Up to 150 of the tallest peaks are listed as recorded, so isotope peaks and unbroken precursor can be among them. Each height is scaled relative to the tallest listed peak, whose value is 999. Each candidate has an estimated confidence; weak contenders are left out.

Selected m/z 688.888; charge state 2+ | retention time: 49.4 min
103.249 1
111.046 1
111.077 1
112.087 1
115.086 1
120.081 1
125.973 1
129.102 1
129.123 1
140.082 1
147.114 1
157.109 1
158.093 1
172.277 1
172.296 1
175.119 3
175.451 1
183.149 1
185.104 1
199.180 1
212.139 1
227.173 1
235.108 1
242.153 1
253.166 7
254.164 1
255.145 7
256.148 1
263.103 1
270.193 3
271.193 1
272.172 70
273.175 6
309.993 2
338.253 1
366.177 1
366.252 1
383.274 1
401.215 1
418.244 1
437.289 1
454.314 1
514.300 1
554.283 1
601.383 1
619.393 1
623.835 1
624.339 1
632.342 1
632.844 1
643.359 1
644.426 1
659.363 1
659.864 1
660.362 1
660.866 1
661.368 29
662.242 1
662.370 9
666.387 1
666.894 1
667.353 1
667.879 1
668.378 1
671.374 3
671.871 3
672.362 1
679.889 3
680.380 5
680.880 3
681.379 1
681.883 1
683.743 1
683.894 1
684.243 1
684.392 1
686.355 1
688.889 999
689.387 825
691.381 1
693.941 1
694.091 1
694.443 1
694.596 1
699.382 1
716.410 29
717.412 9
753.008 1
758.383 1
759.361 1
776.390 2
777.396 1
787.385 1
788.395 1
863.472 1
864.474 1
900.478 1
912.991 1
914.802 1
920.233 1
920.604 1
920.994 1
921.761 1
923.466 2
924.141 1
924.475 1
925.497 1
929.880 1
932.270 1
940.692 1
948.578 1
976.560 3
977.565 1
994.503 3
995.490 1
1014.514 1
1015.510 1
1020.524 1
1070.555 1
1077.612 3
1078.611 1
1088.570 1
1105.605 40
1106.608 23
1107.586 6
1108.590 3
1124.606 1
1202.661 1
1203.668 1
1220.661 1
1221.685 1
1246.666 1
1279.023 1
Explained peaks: 688.889 [precursor++]; 689.387 [precursor++ M+1]; 272.172 [y2]; 1105.605 [b9]; 661.368 [y5]; 716.410 [b6]; 1106.608 [b9 M+1]; 717.412 [b6 M+1]; 662.370 [y5 M+1]; 255.145 [y2-NH3]; 253.166 [b2-NH3]; 1107.586 [y9]; 273.175 [y2 M+1]; 680.380 [precursor-NH3++]; 1108.590 [y9 M+1]; 1077.612 [a9]; 270.193 [b2]; 175.119 [y1]; 680.880 [precursor-NH3++ M+1]; 994.503 [y8]; 976.560 [b8]; 679.889 [precursor-H2O++]; 776.390 [y6]; 923.466 [y7]; 1078.611 [a9 M+1]; 863.472 [b7]; 366.252 [b3-NH3]; 401.215 [y3]; 235.108 [int. FD-CO]; 437.289 [b4-NH3]; 977.565 [b8 M+1]; 924.475 [y7 M+1]; 263.103 [int. FD]; 632.342 [y10++]; 1202.661 [b10]; 623.835 [y10-NH3++]; 632.844 [y10++ M+1]; 624.339 [y10-NH3++ M+1]; 256.148 [y2-NH3 M+1]; 601.383 [b5]; 112.087 [imm(R-NH3)]; 1203.668 [b10 M+1]; 777.396 [y6 M+1]; 454.314 [b4]; 383.274 [b3]; 514.300 [y4]; 681.379 [precursor-NH3++ M+2]; 699.382 [b6-NH3]; 1088.570 [b9-NH3]; 1246.666 [y10-NH3]; 864.474 [b7 M+1]; 758.383 [y6-H2O]; 158.093 [y1-NH3]; 120.081 [imm(F)]; 157.109 [y1-H2O]; 759.361 [y6-NH3]; 681.883 [precursor-NH3++ M+3]; 643.359 [y5-H2O]
Candidate sequences: {"LRLAFDFLEPR": "firm, 99%"}
Chemical formula: C65H101N17O16; Monoisotopic mass: 1375.7612 Da; Intensity explained: 98%; Bond coverage: 10 of 10; Order taken from the database: none

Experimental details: Conditions of this sample: run type: standard. Peptides were fragmented with HCD. The sample consists of synthetic peptides.